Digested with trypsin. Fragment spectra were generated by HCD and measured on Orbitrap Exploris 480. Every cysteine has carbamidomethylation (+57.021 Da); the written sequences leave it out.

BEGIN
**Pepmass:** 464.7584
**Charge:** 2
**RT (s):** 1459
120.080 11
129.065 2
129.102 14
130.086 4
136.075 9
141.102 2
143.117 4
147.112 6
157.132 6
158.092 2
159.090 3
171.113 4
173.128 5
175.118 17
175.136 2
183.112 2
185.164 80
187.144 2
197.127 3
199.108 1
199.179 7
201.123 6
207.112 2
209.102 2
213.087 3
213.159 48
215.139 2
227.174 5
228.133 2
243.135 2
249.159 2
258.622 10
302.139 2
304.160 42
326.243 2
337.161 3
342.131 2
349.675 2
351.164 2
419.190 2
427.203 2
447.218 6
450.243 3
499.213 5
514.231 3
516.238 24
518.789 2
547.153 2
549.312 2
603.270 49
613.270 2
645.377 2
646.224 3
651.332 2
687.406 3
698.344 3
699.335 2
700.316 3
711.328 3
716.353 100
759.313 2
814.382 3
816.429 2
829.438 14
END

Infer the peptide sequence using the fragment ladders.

Precursor: m/z 464.7584; charge: 2+; neutral mass: 927.502 Da.

y ions, from the C-terminus, starting at water plus a proton (19.018):
y1 175.118: +156.100 = R
y2 304.160: +129.042 = E
y3 419.190: +115.030 = D
y4 516.238: +97.048 = P
y5 603.270: +87.032 = S
y6 716.353: +113.083 = L/I
y7 829.438: +113.085 = L/I
Final y -> MH+: 99.07 = V

With a proton (1.007) as the starting point, the b ladder from the N-terminus reads:
b2 213.159: +212.152 = a gap that could be L/I + V
b3 326.243: +113.084 = L/I

The assignment is VLLSPDER, and calculation gives its mass as 927.503 Da. Telling L from I takes more than these masses.

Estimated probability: 99%
What each peak is: y1-NH3+ at 158.092; int. LS-CO at 173.128; y1+ at 175.118; int. LS-H2O at 183.112; a2+ at 185.164; int. LL-CO at 199.179; int. LS at 201.123; int. PD at 213.087; b2+ at 213.159; int. LL at 227.174; y4++ at 258.622; y5++ at 302.139; y2+ at 304.160; b3+ at 326.243; int. PDE at 342.131; y6-H2O++ at 349.675; y3+ at 419.190; y4-NH3+ at 499.213; y4+ at 516.238; y5+ at 603.270; y6-H2O+ at 698.344; y6+ at 716.353; y7+ at 829.438